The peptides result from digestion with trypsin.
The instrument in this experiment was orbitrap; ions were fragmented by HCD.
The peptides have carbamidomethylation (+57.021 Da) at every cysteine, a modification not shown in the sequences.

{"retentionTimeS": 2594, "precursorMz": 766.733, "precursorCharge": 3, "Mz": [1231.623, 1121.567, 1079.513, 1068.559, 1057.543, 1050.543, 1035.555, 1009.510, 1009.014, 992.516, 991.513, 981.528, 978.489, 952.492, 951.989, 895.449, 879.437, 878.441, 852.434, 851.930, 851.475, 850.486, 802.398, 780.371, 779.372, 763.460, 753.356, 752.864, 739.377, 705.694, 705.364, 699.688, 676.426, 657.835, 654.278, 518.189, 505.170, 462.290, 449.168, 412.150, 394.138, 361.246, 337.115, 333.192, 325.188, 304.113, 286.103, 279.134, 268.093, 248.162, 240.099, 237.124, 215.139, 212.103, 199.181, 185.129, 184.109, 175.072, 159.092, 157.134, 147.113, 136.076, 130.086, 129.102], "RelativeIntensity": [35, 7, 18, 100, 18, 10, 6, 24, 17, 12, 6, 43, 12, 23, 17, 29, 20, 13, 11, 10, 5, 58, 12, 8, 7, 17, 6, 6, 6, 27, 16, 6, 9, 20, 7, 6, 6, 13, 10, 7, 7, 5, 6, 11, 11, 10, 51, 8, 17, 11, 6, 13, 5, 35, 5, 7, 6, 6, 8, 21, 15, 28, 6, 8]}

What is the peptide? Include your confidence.
AIPNLSVVRPGDPNETAYAWK - almost certain, 99%

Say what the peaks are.
129.102 y1-H2O, 130.086 y1-NH3, 136.076 immonium Y, 147.113 y1, 157.134 a2, 159.092 immonium W, 185.129 b2, 325.188 int(IPN), 333.192 y2, 705.364 y19 3+, 705.694 y19 3+ M+1, 739.377 y6, 752.864 y13 2+, 802.398 y14 2+, 851.930 y15 2+, 852.434 y15 2+ M+1, 895.449 y16 2+, 951.989 y17 2+, 952.492 y17 2+ M+1, 1009.014 y18 2+, 1009.510 y18 2+ M+1, 1057.543 y19 2+, 1079.513 y9